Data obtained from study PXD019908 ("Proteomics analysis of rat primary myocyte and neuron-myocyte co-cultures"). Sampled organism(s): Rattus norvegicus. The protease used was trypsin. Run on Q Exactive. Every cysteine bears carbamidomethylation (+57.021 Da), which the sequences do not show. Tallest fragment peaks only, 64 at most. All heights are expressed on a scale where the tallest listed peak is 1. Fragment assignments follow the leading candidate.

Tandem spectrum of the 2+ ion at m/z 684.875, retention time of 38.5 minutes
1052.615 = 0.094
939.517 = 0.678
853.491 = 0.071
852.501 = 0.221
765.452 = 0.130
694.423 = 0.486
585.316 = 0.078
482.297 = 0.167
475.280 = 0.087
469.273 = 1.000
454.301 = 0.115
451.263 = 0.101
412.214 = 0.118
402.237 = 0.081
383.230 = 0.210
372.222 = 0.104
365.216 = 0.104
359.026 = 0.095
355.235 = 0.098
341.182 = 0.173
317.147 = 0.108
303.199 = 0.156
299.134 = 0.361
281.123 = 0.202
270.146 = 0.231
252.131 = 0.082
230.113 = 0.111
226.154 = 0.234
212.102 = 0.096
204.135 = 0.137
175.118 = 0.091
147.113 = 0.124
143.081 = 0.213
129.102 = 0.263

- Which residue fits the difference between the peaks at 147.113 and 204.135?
  That is a gap of 57.022, so it matches glycine (G) (residue mass 57.021).

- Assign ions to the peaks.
  469.273: y5
939.517: y10
694.423: y7
299.134: b4-H2O
129.102: y1-H2O
226.154: int PK
852.501: y9
143.081: b2
383.230: y8++
204.135: y2
765.452: y8
147.113: y1
412.214: b5-H2O
230.113: b3
317.147: b4
372.222: y4
212.102: b3-H2O
1052.615: y11

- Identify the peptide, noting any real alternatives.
  AASSISSAPKPPAGK
Match probability: 99%

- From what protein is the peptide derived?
  Microtubule-associated protein (Map4, A0A8I6ART8), residues 2027 to 2041.

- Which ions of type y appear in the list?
  y1, y2, y4, y5, y7, y8, y9, y10 and y11.